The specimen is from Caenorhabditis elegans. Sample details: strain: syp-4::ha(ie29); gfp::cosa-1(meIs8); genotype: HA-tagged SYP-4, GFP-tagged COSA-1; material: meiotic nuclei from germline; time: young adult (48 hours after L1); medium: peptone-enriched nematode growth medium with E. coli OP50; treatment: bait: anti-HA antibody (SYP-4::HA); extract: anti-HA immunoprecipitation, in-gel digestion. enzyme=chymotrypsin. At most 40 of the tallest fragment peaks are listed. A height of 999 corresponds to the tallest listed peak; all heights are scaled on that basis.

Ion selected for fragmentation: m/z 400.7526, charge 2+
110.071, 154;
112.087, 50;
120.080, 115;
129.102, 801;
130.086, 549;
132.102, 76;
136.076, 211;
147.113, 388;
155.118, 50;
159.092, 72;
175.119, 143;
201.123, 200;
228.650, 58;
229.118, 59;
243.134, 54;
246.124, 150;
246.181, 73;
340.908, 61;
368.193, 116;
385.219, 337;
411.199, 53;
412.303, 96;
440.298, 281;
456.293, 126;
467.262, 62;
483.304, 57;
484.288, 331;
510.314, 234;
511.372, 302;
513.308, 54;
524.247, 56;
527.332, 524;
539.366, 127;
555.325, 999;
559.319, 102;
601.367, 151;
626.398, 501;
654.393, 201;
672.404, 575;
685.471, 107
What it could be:
- DLRVAVK, 99%
PTMs: none
Theoretical neutral mass: 799.4916 Da
Explained intensity: 66%
From protein: C2H2-type domain-containing protein (znf-622, Q18037)
Measured neutral mass: 799.491 Da
Cleavage: one end was not made by the enzyme
Explained peaks: 112.087 [Imm-R-17]; 129.102 [y1-18]; 130.086 [y1-17]; 147.113 [y1]; 201.123 [a2]; 229.118 [b2]; 246.181 [y2]; 368.193 [b3-17]; 385.219 [b3]; 440.298 [int. LRVA]; 456.293 [a4]; 467.262 [b4-17]; 484.288 [b4]; 527.332 [a5]; 555.325 [b5]; 626.398 [a6]; 654.393 [b6]; 685.471 [y6]